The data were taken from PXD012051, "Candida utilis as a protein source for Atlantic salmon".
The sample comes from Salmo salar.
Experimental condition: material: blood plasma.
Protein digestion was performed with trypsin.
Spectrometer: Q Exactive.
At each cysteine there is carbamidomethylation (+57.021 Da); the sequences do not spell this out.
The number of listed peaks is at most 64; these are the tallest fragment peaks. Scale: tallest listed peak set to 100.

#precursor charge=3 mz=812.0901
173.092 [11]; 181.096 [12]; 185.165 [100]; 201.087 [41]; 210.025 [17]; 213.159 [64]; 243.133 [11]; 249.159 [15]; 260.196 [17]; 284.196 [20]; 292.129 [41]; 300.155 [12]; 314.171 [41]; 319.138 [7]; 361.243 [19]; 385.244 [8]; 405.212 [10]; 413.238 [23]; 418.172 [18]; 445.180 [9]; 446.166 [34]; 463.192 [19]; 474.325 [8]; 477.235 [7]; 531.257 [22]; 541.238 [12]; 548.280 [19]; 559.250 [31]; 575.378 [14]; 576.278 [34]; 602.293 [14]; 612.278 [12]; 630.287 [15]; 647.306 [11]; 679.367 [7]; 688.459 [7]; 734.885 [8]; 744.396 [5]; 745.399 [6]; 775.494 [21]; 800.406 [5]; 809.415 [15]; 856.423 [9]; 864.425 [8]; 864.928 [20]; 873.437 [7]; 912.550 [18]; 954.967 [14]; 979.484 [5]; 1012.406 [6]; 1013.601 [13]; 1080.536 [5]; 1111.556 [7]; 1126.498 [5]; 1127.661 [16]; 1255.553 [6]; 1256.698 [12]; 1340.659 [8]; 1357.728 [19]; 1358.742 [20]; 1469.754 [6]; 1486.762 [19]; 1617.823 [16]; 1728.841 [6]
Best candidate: LVAELYQMETENTHSLTLTLK, 0.99
Theoretical neutral mass: 2433.2461 Da | Error: +1.0 ppm | Intensity explained: 67% | Bonds covered: 18 of 20 | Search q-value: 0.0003 | Protein: Apolipoprotein B-100 (LOC106571178, A0A1S3M854) | Position in protein: 1723-1743 | Species: Salmo salar | Measured neutral mass: 2433.248 Da | Order taken from the database: L1-V2, L20-K21
Peak assignments: a2 (185.165) | b2 (213.159) | int. AE (201.087) | int. YQ (292.129) | int. AEL (314.171) | b4 (413.238) | y7 (775.494) | b3 (284.196) | y15-17^2 (864.928) | y12 13C (1358.742) | y13 (1486.762) | y12 (1357.728) | y3 (361.243) | y8 (912.550) | y2 (260.196) | y14 (1617.823) | y10 (1127.661) | y14^2 (809.415) | y16^2 (954.967) | y5 (575.378) | y9 (1013.601) | y11 (1256.698) | int. VAE (300.155) | int. EL (243.133) | int. AE-28 (173.092) | int. LYQ (405.212) | y13-18^2 (734.885) | y4 (474.325) | a4 (385.244) | y15-18^2 (864.425) | y15^2 (873.437) | int. AELY (477.235) | y12^2 (679.367) | y19^2 (1111.556) | y6 (688.459) | y13-17 (1469.754) | y15-17 (1728.841) | b7-17 (800.406)